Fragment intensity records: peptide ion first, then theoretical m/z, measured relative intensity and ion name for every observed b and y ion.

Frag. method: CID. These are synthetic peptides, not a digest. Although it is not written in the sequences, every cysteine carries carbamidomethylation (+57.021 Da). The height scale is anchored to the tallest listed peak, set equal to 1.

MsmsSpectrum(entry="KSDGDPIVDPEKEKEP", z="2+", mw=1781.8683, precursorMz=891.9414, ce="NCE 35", peaks={
    331.161: (0.09, "b3+"),
    373.208: (0.02, "y3+"),
    388.183: (0.09, "b4+"),
    464.225: (0.01, "b9++"),
    486.238: (0.14, "y8++"),
    502.251: (0.08, "y4+"),
    503.210: (0.34, "b5+"),
    577.272: (0.02, "b11++"),
    592.314: (0.09, "y10++"),
    600.262: (0.30, "b6+"),
    630.346: (0.20, "y5+"),
    641.320: (0.10, "b12++"),
    698.354: (0.05, "y12++"),
    713.346: (0.11, "b7+"),
    759.388: (0.17, "y6+"),
    769.888: (0.17, "b14++"),
    784.378: (0.69, "y14++"),
    812.415: (0.20, "b8+"),
    827.894: (1.00, "y15++"),
    834.410: (0.71, "b15++"),
    856.441: (0.90, "y7+"),
    927.442: (0.50, "b9+"),
    971.468: (0.08, "y8+"),
    1024.495: (0.02, "b10+"),
    1070.536: (0.01, "y9+"),
    1153.537: (0.02, "b11+"),
    1183.620: (0.16, "y10+"),
    1280.673: (0.40, "y11+"),
    1281.632: (0.10, "b12+"),
    1410.675: (0.04, "b13+"),
    1452.722: (0.09, "y13+"),
    1654.781: (0.10, "y15+")
})

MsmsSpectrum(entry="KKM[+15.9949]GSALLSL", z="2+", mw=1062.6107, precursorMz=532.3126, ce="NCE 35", peaks={
    219.134: (0.40, "y2+"),
    257.197: (0.02, "b2+"),
    274.647: (0.01, "b5++"),
    310.165: (0.01, "b6++"),
    332.218: (0.07, "y3+"),
    366.707: (0.09, "b7++"),
    404.233: (0.04, "b3+"),
    423.249: (1.00, "b8++"),
    461.254: (0.02, "b4+"),
    466.765: (0.88, "b9++"),
    468.265: (0.01, "y9++"),
    516.339: (0.01, "y5+"),
    548.286: (0.04, "b5+"),
    603.371: (0.01, "y6+"),
    619.323: (0.09, "b6+"),
    660.393: (0.01, "y7+"),
    732.407: (0.37, "b7+"),
    807.428: (0.03, "y8+"),
    845.491: (0.60, "b8+"),
    932.523: (0.05, "b9+"),
    935.523: (0.08, "y9+")
})

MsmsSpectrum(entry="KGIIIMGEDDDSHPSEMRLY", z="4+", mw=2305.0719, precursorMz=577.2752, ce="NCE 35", peaks={
    182.081: (0.09, "y1+"),
    186.124: (0.01, "b2+"),
    226.137: (0.02, "y3++"),
    263.192: (0.02, "b5++"),
    295.165: (0.01, "y2+"),
    299.208: (0.03, "b3+"),
    328.712: (0.09, "b6++"),
    356.178: (0.02, "y5++"),
    357.223: (0.10, "b7++"),
    373.847: (0.02, "y9+++"),
    412.189: (0.16, "y10+++"),
    412.292: (0.16, "b4+"),
    421.744: (0.11, "b8++"),
    448.221: (0.03, "y7++"),
    450.531: (0.01, "y11+++"),
    451.266: (0.04, "y3+"),
    471.222: (0.02, "b13+++"),
    479.257: (0.09, "b9++"),
    488.874: (0.25, "y12+++"),
    503.573: (0.04, "b14+++"),
    516.750: (0.06, "y8++"),
    525.376: (0.74, "b5+"),
    531.888: (0.10, "y13+++"),
    536.771: (0.04, "b10++"),
    550.895: (0.20, "y14+++"),
    560.266: (0.19, "y9++"),
    582.307: (0.02, "y4+"),
    594.575: (0.48, "y15+++"),
    617.780: (0.11, "y10++"),
    619.278: (0.02, "b17+++"),
    632.270: (0.11, "y16+++"),
    656.416: (0.39, "b6+"),
    669.964: (0.03, "y17+++"),
    671.312: (0.01, "b18+++"),
    675.293: (0.42, "y11++"),
    706.330: (0.01, "b13++"),
    709.007: (0.05, "b19+++"),
    711.349: (0.04, "y5+"),
    713.438: (0.13, "b7+"),
    726.666: (0.04, "y19+++"),
    732.807: (0.95, "y12++"),
    797.328: (0.33, "y13++"),
    798.372: (0.10, "b15++"),
    798.381: (0.10, "y6+"),
    825.839: (1.00, "y14++"),
    842.480: (0.09, "b8+"),
    862.893: (0.01, "b16++"),
    891.359: (0.17, "y15++"),
    895.434: (0.01, "y7+"),
    928.414: (0.42, "b17++"),
    947.901: (0.01, "y16++"),
    957.507: (0.01, "b9+"),
    1004.443: (0.01, "y17++"),
    1006.464: (0.01, "b18++"),
    1032.493: (0.01, "y8+"),
    1119.525: (0.01, "y9+")
})

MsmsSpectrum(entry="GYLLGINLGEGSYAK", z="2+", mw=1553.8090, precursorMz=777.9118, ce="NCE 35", peaks={
    218.150: (0.01, "y2+"),
    221.092: (0.01, "b2+"),
    334.176: (0.25, "b3+"),
    356.169: (0.01, "y7++"),
    381.213: (0.07, "y3+"),
    447.260: (0.13, "b4+"),
    468.245: (0.07, "y4+"),
    504.282: (0.13, "b5+"),
    525.267: (0.17, "y5+"),
    526.275: (0.03, "y10++"),
    554.785: (0.01, "y11++"),
    611.327: (0.22, "y12++"),
    617.366: (0.34, "b6+"),
    654.309: (0.13, "y6+"),
    667.869: (0.29, "y13++"),
    711.331: (0.59, "y7+"),
    731.409: (0.09, "b7+"),
    749.401: (0.01, "y14++"),
    824.415: (0.23, "y8+"),
    844.493: (0.25, "b8+"),
    901.514: (0.06, "b9+"),
    938.458: (0.87, "y9+"),
    1030.557: (0.09, "b10+"),
    1051.542: (0.24, "y10+"),
    1087.578: (0.06, "b11+"),
    1108.563: (1.00, "y11+"),
    1174.610: (0.08, "b12+"),
    1221.647: (0.24, "y12+"),
    1334.731: (0.01, "y13+"),
    1337.674: (0.05, "b13+"),
    1408.711: (0.08, "b14+")
})

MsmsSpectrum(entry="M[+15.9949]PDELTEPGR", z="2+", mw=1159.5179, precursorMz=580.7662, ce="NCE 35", peaks={
    175.119: (0.04, "y1+"),
    232.140: (0.02, "y2+"),
    245.095: (0.09, "b2+"),
    280.145: (0.01, "y5++"),
    329.193: (1.00, "y3+"),
    336.687: (0.01, "y6++"),
    360.122: (0.05, "b3+"),
    401.209: (0.01, "y7++"),
    458.236: (0.35, "y4+"),
    489.165: (0.15, "b4+"),
    507.249: (0.10, "y9++"),
    559.283: (0.68, "y5+"),
    602.249: (0.20, "b5+"),
    672.367: (0.29, "y6+"),
    703.297: (0.09, "b6+"),
    801.410: (0.28, "y7+"),
    832.339: (0.28, "b7+"),
    916.437: (0.32, "y8+"),
    929.392: (0.01, "b8+"),
    986.414: (0.02, "b9+"),
    1013.490: (0.12, "y9+")
})

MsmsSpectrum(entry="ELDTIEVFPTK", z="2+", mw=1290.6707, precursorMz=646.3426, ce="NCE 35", peaks={
    243.134: (0.04, "b2+"),
    248.160: (0.02, "y2+"),
    345.213: (0.41, "y3+"),
    358.161: (0.02, "b3+"),
    417.242: (0.01, "y7++"),
    459.209: (0.06, "b4+"),
    467.766: (0.01, "y8++"),
    492.282: (0.94, "y4+"),
    525.279: (0.02, "y9++"),
    572.293: (0.14, "b5+"),
    581.821: (0.01, "y10++"),
    591.350: (0.22, "y5+"),
    701.335: (0.04, "b6+"),
    720.393: (1.00, "y6+"),
    800.404: (0.21, "b7+"),
    833.477: (0.21, "y7+"),
    934.524: (0.09, "y8+"),
    947.472: (0.11, "b8+"),
    1044.525: (0.01, "b9+"),
    1049.551: (0.19, "y9+"),
    1145.573: (0.02, "b10+"),
    1162.635: (0.01, "y10+")
})

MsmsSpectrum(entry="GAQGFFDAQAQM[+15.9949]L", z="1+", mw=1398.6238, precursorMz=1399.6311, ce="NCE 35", peaks={
    407.196: (0.02, "y3+"),
    461.214: (0.04, "b5+"),
    478.233: (0.06, "y4+"),
    606.292: (0.18, "y5+"),
    608.283: (0.06, "b6+"),
    677.329: (0.23, "y6+"),
    723.310: (0.11, "b7+"),
    792.356: (0.15, "y7+"),
    794.347: (0.29, "b8+"),
    922.405: (0.76, "b9+"),
    939.424: (0.25, "y8+"),
    993.442: (0.97, "b10+"),
    1086.492: (0.28, "y9+"),
    1121.501: (0.94, "b11+"),
    1143.514: (0.31, "y10+"),
    1268.536: (1.00, "b12+"),
    1271.573: (0.36, "y11+"),
    1342.610: (0.03, "y12+")
})

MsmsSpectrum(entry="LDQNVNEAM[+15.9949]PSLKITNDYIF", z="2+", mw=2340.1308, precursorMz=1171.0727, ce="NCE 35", peaks={
    357.177: (0.01, "b3+"),
    442.234: (0.01, "y3+"),
    471.220: (0.01, "b4+"),
    557.261: (0.01, "y4+"),
    570.288: (0.07, "b5+"),
    607.327: (0.05, "y10++"),
    671.304: (0.02, "y5+"),
    684.331: (0.02, "b6+"),
    728.859: (0.01, "b13++"),
    729.371: (0.01, "y12++"),
    772.351: (0.05, "y6+"),
    785.401: (0.01, "b14++"),
    813.374: (0.06, "b7+"),
    829.411: (0.01, "y14++"),
    884.411: (0.10, "b8+"),
    885.435: (0.06, "y7+"),
    886.432: (0.04, "y15++"),
    892.946: (0.03, "b16++"),
    950.459: (0.18, "b17++"),
    992.988: (0.02, "y17++"),
    1013.530: (0.27, "y8+"),
    1031.446: (0.64, "b9+"),
    1031.991: (0.64, "b18++"),
    1057.017: (0.27, "y18++"),
    1088.533: (1.00, "b19++"),
    1126.614: (0.05, "y9+"),
    1128.499: (0.04, "b10+"),
    1213.646: (0.03, "y10+"),
    1215.531: (0.03, "b11+"),
    1310.699: (0.83, "y11+"),
    1328.615: (0.09, "b12+"),
    1456.710: (0.08, "b13+"),
    1457.734: (0.20, "y12+"),
    1528.772: (0.12, "y13+"),
    1569.794: (0.17, "b14+"),
    1657.814: (0.05, "y14+"),
    1670.842: (0.09, "b15+"),
    1771.857: (0.14, "y15+"),
    1784.885: (0.04, "b16+"),
    1870.926: (0.02, "y16+"),
    1899.912: (0.04, "b17+"),
    1984.969: (0.01, "y17+")
})

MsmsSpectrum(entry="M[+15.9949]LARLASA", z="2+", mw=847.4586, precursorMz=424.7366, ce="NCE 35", peaks={
    177.087: (0.37, "y2+"),
    244.636: (0.01, "b4++"),
    248.124: (0.03, "y3+"),
    259.158: (0.01, "y5++"),
    261.127: (0.14, "b2+"),
    294.677: (0.01, "y6++"),
    301.178: (0.06, "b5++"),
    332.164: (0.07, "b3+"),
    336.697: (0.29, "b6++"),
    351.219: (0.01, "y7++"),
    361.208: (0.06, "y4+"),
    380.213: (1.00, "b7++"),
    488.265: (0.09, "b4+"),
    517.309: (0.11, "y5+"),
    588.346: (0.46, "y6+"),
    601.349: (0.12, "b5+"),
    672.386: (0.75, "b6+"),
    701.430: (0.04, "y7+"),
    759.418: (0.07, "b7+")
})

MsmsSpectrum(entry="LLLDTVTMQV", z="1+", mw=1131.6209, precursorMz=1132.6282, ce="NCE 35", peaks={
    340.259: (0.01, "b3+"),
    377.185: (0.01, "y3+"),
    455.286: (0.08, "b4+"),
    478.233: (0.05, "y4+"),
    556.334: (0.06, "b5+"),
    577.301: (0.05, "y5+"),
    655.403: (0.43, "b6+"),
    678.349: (0.04, "y6+"),
    756.450: (0.49, "b7+"),
    793.376: (0.04, "y7+"),
    887.491: (0.81, "b8+"),
    906.460: (0.09, "y8+"),
    1015.549: (1.00, "b9+"),
    1019.544: (0.01, "y9+")
})

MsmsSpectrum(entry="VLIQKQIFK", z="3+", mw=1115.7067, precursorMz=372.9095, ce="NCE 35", peaks={
    147.113: (0.01, "y1+"),
    204.136: (0.01, "y3++"),
    213.160: (0.17, "b2+"),
    268.166: (0.01, "y4++"),
    291.702: (0.01, "b5++"),
    294.181: (0.01, "y2+"),
    326.244: (0.01, "b3+"),
    332.213: (0.02, "y5++"),
    355.732: (0.01, "b6++"),
    396.242: (0.05, "y6++"),
    407.265: (0.02, "y3+"),
    412.274: (0.01, "b7++"),
    452.784: (1.00, "y7++"),
    485.808: (0.01, "b8++"),
    509.326: (0.24, "y8++"),
    535.324: (0.01, "y4+"),
    582.397: (0.01, "b5+"),
    663.419: (0.02, "y5+"),
    710.456: (0.01, "b6+"),
    791.477: (0.01, "y6+"),
    823.540: (0.01, "b7+"),
    904.561: (0.01, "y7+")
})

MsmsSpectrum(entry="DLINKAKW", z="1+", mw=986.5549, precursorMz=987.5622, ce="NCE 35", peaks={
    333.192: (0.01, "y2+"),
    342.202: (0.05, "b3+"),
    404.229: (0.01, "y3+"),
    456.245: (0.08, "b4+"),
    532.324: (0.06, "y4+"),
    584.340: (0.21, "b5+"),
    646.367: (0.11, "y5+"),
    655.377: (1.00, "b6+"),
    759.451: (0.04, "y6+"),
    783.472: (0.66, "b7+"),
    872.535: (0.23, "y7+")
})

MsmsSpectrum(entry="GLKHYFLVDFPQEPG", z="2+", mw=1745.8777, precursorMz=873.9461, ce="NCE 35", peaks={
    299.208: (0.01, "b3+"),
    302.135: (0.02, "y3+"),
    430.193: (0.02, "y4+"),
    430.245: (0.02, "b7++"),
    436.267: (0.02, "b4+"),
    527.246: (0.57, "y5+"),
    537.293: (0.01, "b9++"),
    599.330: (0.19, "b5+"),
    610.827: (0.01, "b10++"),
    659.353: (0.02, "b11++"),
    674.314: (0.79, "y6+"),
    723.382: (0.15, "b12++"),
    746.398: (0.20, "b6+"),
    789.341: (0.27, "y7+"),
    836.430: (0.15, "b14++"),
    859.482: (0.31, "b7+"),
    888.410: (0.04, "y8+"),
    958.551: (0.95, "b8+"),
    1001.494: (0.10, "y9+"),
    1073.578: (1.00, "b9+"),
    1148.562: (0.08, "y10+"),
    1220.646: (0.79, "b10+"),
    1311.626: (0.03, "y11+"),
    1317.699: (0.04, "b11+"),
    1445.758: (0.10, "b12+"),
    1448.684: (0.06, "y12+"),
    1574.800: (0.27, "b13+"),
    1576.779: (0.08, "y13+"),
    1671.853: (0.01, "b14+")
})

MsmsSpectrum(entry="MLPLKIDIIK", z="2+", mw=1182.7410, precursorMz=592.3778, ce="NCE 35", peaks={
    245.132: (0.03, "b2+"),
    260.197: (0.01, "y2+"),
    292.185: (0.01, "b5++"),
    301.200: (0.01, "y5++"),
    342.185: (0.01, "b3+"),
    365.247: (0.01, "y6++"),
    373.281: (0.03, "y3+"),
    406.241: (0.01, "b7++"),
    421.789: (0.01, "y7++"),
    455.269: (0.01, "b4+"),
    462.783: (0.01, "b8++"),
    470.315: (1.00, "y8++"),
    488.308: (0.02, "y4+"),
    519.325: (0.01, "b9++"),
    526.858: (0.04, "y9++"),
    583.364: (0.18, "b5+"),
    601.392: (0.05, "y5+"),
    696.448: (0.01, "b6+"),
    729.487: (0.07, "y6+"),
    811.475: (0.03, "b7+"),
    842.571: (0.03, "y7+"),
    924.559: (0.01, "b8+"),
    939.624: (0.21, "y8+"),
    1037.643: (0.02, "b9+"),
    1052.708: (0.01, "y9+")
})